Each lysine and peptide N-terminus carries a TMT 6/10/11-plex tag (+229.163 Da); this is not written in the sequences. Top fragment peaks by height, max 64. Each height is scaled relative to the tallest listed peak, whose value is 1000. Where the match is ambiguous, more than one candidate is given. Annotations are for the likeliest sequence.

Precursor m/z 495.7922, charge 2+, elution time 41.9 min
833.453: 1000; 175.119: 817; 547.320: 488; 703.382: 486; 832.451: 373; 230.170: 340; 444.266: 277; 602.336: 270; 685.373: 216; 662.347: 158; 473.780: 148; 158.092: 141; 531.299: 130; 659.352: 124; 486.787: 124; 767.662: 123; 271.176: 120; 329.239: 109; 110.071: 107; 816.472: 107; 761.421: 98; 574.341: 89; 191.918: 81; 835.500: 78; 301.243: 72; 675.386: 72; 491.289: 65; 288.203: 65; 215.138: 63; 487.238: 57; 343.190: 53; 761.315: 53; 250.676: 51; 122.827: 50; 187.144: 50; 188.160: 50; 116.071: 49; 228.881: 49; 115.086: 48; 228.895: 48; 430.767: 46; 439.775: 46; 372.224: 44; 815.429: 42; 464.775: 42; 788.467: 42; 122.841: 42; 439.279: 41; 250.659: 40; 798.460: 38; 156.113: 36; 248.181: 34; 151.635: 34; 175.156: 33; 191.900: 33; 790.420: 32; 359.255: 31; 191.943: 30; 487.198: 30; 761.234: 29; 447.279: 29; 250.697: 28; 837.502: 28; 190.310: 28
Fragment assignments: y1 (175.119); y5 (547.320); b5 (703.382); intact tag (230.170); b2 (444.266); b4 (602.336); b5-H2O (685.373); y6 (662.347); y1-NH3 (158.092); b3 (531.299); precursor-H2O^2+ (486.787); y2-NH3 (271.176); b1 (329.239); b6 (816.472); a4 (574.341); a1 (301.243); a5 (675.386); y2 (288.203); TI internal (215.138); TI-CO internal (187.144); y3-NH3 (372.224); a6 (788.467); b6-H2O (798.460)
Putative peptide: VDSATIR [98%]
Mods: only the fixed ones
Precursor mass error: -1.0 ppm
Matched intensity: 56%
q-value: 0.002
From protein: Redox-sensing transcriptional repressor Rex (rex, A0A0J6UAS5)
Residues: 43-49
Taxon: Lacticaseibacillus rhamnosus
Neutral mass: 989.570 Da

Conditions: Taxon: Lacticaseibacillus rhamnosus. Conditions of this sample: strain: BS-Pro-8 (KCTC 15876BP); material: bacterial vesicles (extracellular vesicles and cell-derived vesicles, pooled); method: TMT 6-plex, nano-LC C18, Orbitrap Exploris 480; tmt channels: extracellular vesicles and cell-derived vesicles. The protein sample was treated with trypsin for digestion. Spectra were acquired by HCD fragmentation.